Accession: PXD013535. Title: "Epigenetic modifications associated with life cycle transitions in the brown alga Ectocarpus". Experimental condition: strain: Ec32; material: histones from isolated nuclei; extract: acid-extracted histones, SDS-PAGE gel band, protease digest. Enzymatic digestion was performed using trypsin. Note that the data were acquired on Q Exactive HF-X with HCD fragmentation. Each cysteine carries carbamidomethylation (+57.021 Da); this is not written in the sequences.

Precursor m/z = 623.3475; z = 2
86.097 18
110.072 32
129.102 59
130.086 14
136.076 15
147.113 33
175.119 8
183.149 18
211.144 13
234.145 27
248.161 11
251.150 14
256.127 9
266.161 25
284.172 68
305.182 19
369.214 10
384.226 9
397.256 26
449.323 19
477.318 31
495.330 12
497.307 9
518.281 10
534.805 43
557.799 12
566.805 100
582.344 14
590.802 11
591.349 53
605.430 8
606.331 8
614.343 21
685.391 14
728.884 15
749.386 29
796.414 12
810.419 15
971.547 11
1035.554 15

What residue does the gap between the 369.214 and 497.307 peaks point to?
Delta = 128.093; match: lysine (K) (residue mass 128.095).

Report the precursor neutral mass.
That works out to 1244.680 Da: (m/z − 1.00728) × 2.

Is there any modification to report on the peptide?
Modified: yes (oxidation on M7).

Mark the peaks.
m/z 147.113: y1
m/z 234.145: y2
m/z 305.182: y3
m/z 749.386: y7
m/z 1035.554: y10
m/z 518.281: y10²⁺
m/z 566.805: y11²⁺
m/z 211.144: b2
m/z 369.214: b4
m/z 497.307: b5
m/z 129.102: y1-H2O
m/z 130.086: y1-NH3
m/z 685.391: y7-CH4SO
m/z 971.547: y10-CH4SO
m/z 534.805: y11-CH4SO²⁺
m/z 557.799: y11-H2O²⁺
m/z 183.149: a2
m/z 591.349: precursor-CH4SO²⁺
m/z 614.343: precursor-H2O²⁺
m/z 256.127: internal PGT
m/z 384.226: internal PGTK
m/z 86.097: Imm-L/I

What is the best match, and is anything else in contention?
1) LPGTKPM(+15.99)TVASK 0.99

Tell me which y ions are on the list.
y1, y2, y3, y7, y10 and y11.

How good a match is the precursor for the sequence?
The theoretical m/z is 623.3472, which gives an error of +0.5 ppm.

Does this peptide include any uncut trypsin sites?
No, none.

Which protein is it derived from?
Peroxisomal membrane protein-related (Esi_0165_0039, D8LGB2), residues 76 to 87.